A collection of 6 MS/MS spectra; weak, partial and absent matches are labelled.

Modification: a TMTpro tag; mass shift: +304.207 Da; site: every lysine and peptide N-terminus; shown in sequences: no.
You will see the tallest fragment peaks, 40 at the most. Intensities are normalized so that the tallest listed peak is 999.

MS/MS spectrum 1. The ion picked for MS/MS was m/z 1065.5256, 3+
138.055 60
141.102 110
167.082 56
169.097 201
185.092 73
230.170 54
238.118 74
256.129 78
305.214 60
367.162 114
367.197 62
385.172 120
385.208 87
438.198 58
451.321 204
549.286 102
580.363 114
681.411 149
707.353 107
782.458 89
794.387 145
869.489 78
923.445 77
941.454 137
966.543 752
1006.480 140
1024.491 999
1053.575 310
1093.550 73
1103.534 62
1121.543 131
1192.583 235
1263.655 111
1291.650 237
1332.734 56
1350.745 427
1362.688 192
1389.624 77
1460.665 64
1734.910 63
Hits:
1) EDTGSFT(+79.97)PAVAPASEPSLSPSTTEK 0.99
Modifications: phosphorylation on T7
Intensity explained: 88%
Backbone bonds with an ion: 14 of 24
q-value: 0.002
From protein: Cardiomyopathy-associated protein 5 (CMYA5, Q8N3K9)
Fragment matches: [(1024.491, "b7-H3PO4+"), (966.543, "y6+"), (1350.745, "y10+"), (1053.575, "y7+"), (1291.650, "b10-H3PO4+"), (1192.583, "b9-H3PO4+"), (451.321, "y1+"), (169.097, "int(PA)"), (1362.688, "b11-H3PO4+"), (681.411, "y3+"), (794.387, "b5+"), (941.454, "b6+"), (1121.543, "b8-H3PO4+"), (385.172, "int(PASE)"), (580.363, "y2+"), (141.102, "int(PA-CO)"), (707.353, "b4+"), (549.286, "b2+"), (782.458, "y4+"), (385.208, "int(PSLS)"), (869.489, "y5+"), (256.129, "int(PAS)"), (923.445, "b6-H2O+"), (1389.624, "b10+"), (238.118, "int(PAS-H2O)"), (185.092, "int(PS)"), (1460.665, "b11+"), (1734.910, "y14+"), (305.214, "cleaved tag"), (167.082, "int(PS-H2O)"), (1332.734, "y10-H2O+")]

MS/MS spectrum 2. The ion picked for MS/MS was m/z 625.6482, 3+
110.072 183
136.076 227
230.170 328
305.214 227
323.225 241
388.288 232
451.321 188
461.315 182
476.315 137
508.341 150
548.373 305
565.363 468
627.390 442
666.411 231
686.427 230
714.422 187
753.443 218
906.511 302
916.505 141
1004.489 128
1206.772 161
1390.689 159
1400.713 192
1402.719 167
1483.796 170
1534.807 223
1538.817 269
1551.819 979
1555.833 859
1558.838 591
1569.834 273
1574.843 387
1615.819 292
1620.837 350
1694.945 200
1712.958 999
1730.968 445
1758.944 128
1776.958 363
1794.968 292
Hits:
1) RPS(+79.97)SM(+15.99)YSTGGK 0.65
2) RPSS(+79.97)M(+15.99)YSTGGK 0.30
The fragments leave the site open.
From protein: Tripartite motif-containing protein 3 (TRIM3, O75382)
Fragment matches, assuming the first: [(565.363, "y3+"), (627.390, "b3-H3PO4+"), (666.411, "y4+"), (305.214, "cleaved tag"), (136.076, "Y immonium"), (753.443, "y5+"), (451.321, "y1+"), (714.422, "b4-H3PO4+"), (461.315, "b1+"), (508.341, "y2+"), (916.505, "y6+")]

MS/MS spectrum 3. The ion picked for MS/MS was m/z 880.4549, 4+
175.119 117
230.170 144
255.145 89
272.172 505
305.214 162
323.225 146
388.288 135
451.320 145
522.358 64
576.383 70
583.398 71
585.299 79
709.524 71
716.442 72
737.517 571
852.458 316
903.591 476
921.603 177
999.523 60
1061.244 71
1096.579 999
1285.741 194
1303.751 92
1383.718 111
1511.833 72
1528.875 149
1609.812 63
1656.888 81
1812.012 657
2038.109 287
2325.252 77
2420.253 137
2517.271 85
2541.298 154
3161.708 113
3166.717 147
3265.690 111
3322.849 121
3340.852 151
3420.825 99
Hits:
1) KPS(+79.97)PSES(+79.97)PEPWKPFPAVSPEPR 0.45
2) KPSPS(+79.97)ES(+79.97)PEPWKPFPAVSPEPR 0.40
3) KPS(+79.97)PS(+79.97)ESPEPWKPFPAVSPEPR 0.10
The fragments leave the site open.
From protein: Chromosome alignment-maintaining phosphoprotein 1 (CHAMP1, Q96JM3)
Fragment matches, assuming the first: [(1096.579, "y10+"), (1812.012, "y13+"), (737.517, "b1+"), (272.172, "y2+"), (903.591, "b3-H3PO4+"), (852.458, "y8+"), (2038.109, "y15+"), (305.214, "cleaved tag"), (1528.875, "y11+"), (2420.253, "y19-H3PO4+"), (175.119, "y1+"), (1383.718, "b7-H3PO4+"), (255.145, "y2-NH3+"), (585.299, "y5+"), (2325.252, "b12-H3PO4+"), (716.442, "int(PWK)"), (709.524, "a1+"), (1609.812, "b9-H3PO4+"), (999.523, "y9+")]

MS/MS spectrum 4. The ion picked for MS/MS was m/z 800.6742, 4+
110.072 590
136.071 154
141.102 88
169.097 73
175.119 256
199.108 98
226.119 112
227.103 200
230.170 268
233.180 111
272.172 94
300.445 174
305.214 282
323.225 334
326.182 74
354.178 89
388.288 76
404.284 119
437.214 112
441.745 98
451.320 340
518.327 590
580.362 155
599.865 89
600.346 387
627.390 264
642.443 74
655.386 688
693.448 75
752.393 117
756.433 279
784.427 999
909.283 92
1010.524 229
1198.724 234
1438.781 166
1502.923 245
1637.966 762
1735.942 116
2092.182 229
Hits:
1) VNHEPEPAGGATPGATLPKS(+79.97)PSQLR 0.90
Modifications: phosphorylation on S20
Intensity explained: 71%
Backbone bonds with an ion: 8 of 24
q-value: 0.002
From protein: Myc box-dependent-interacting protein 1 (BIN1, O00499)
Fragment matches: [(784.427, "b4+"), (1637.966, "y13-H3PO4+"), (655.386, "b3+"), (110.072, "H immonium"), (518.327, "b2+"), (600.346, "y5+"), (305.214, "cleaved tag"), (756.433, "a4+"), (627.390, "a3+"), (175.119, "y1+"), (1198.724, "y8-H3PO4+"), (2092.182, "y19-H3PO4+"), (1010.524, "b6+"), (227.103, "int(EP)"), (404.284, "b1+"), (1735.942, "y13+"), (226.119, "int(PAG)"), (199.108, "int(TP)"), (354.178, "int(PAGGA)"), (599.865, "y8-H3PO4++"), (141.102, "int(PA-CO)"), (169.097, "int(PA)")]

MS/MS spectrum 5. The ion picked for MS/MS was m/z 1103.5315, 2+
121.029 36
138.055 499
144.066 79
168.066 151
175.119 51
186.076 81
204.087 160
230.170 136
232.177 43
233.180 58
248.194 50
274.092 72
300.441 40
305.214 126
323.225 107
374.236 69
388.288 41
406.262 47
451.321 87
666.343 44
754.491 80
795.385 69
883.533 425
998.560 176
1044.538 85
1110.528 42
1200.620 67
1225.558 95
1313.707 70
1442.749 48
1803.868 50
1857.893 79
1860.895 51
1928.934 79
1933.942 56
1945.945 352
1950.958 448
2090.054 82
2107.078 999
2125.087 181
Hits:
1) S(+79.97)YEEISDDERFK 0.99
Modifications: phosphorylation on S1
Intensity explained: 24%
Backbone bonds with an ion: 7 of 11
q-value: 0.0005
From protein: Myomesin-2 (MYOM2, P54296)
Fragment matches: [(883.533, "y4+"), (998.560, "y5+"), (305.214, "cleaved tag"), (1225.558, "b8-H3PO4+"), (451.321, "y1+"), (754.491, "y3+"), (1313.707, "y8+"), (795.385, "b4-H3PO4+"), (1200.620, "y7+"), (1442.749, "y9+"), (666.343, "b3-H3PO4+"), (1110.528, "b7-H3PO4+")]

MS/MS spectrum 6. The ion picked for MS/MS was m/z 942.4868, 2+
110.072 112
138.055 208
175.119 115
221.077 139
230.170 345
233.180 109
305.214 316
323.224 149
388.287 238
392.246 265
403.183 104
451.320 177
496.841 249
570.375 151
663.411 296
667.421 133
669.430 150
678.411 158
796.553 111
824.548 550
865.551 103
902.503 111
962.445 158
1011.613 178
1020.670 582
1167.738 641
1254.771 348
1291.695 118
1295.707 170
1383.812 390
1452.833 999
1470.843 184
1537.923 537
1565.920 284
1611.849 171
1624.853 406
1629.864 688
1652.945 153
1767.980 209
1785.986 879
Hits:
1) SKPVFSES(+79.97)LSD 0.70
2) SKPVFSESLS(+79.97)D 0.30
The fragments leave the site open.
From protein: Mitochondrial import inner membrane translocase subunit Tim8 A (TIMM8A, O60220)
Fragment matches, assuming the first: [(1452.833, "b8-H3PO4+"), (1167.738, "b5+"), (1020.670, "b4+"), (824.548, "b2+"), (1383.812, "b7+"), (1254.771, "b6+"), (305.214, "cleaved tag"), (1565.920, "b9-H3PO4+"), (392.246, "b1+"), (962.445, "y9-H3PO4+"), (1652.945, "b10-H3PO4+"), (221.077, "y2+"), (796.553, "a2+"), (403.183, "y4-H3PO4+")]

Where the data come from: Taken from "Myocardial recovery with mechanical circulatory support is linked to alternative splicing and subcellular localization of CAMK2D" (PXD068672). Sample source (organism): Homo sapiens. The study looks for molecular signatures of myocardial recovery after left ventricular assist device (LVAD) support in heart failure. Paired pre- and post-LVAD left ventricular samples from responders and non-responders, plus non-failing control hearts, were profiled by TMTpro quantitative proteomics and phosphoproteomics. The peptides result from digestion with trypsin. The instrument used was Q Exactive HF-X. The software merged each recognised isotope cluster into one peak at charge 1.